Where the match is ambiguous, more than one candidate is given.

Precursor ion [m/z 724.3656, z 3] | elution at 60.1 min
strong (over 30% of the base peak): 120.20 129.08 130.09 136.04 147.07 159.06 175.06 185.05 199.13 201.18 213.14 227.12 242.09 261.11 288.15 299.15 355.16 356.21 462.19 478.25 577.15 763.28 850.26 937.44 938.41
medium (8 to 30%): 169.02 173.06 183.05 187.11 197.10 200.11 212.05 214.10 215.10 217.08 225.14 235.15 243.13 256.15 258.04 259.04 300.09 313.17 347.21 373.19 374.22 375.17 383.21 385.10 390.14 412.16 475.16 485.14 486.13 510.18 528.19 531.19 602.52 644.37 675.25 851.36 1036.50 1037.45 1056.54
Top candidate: FSPNTSQFLLVSSWDTSVR
P(correct): 90%
Not ruled out: NLFRLEMDMVVFRPEM[Oxidation]K 5%
More than one sequence is compatible with the scan.
Elemental formula: C98H147N25O31; Explained intensity: 26%; Precursor neutral mass: 2170.075 Da; Residues whose order the peaks leave open: F1-S2, P3-L10, T16-V18
Peak assignments (best match):
imm W 159.06
y1 175.06
b2-H2O 217.08
b2 235.15
y2-H2O 256.15
y4 462.19
y5 577.15
y6 763.28
y7 850.26
y7 isotope 851.36
y8 937.44
y8 isotope 938.41
y9 1036.50

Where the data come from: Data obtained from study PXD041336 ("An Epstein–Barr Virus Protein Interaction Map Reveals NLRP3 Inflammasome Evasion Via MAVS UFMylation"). Sample source (organism): Homo sapiens. Sample conditions: strain: P3HR-1 ZHT/RHT (Burkitt lymphoma B cell line, type II EBV); material: cells; genotype: doxycycline-inducible HA-tagged EBV ORF; treatment: lytic induction (4-hydroxytamoxifen 400 nM and sodium butyrate 500 µM) plus doxycycline 5 µg/ml bait induction; time: 24 h lytic induction, 15 h doxycycline; medium: RPMI-1640 with 10% FBS; extract: anti-HA affinity purification, HA peptide elution. The proteins underwent trypsin digestion. How were the spectra acquired? On Orbitrap Fusion Lumos, using HCD. The fragment scans are low resolution (about ±0.5 m/z).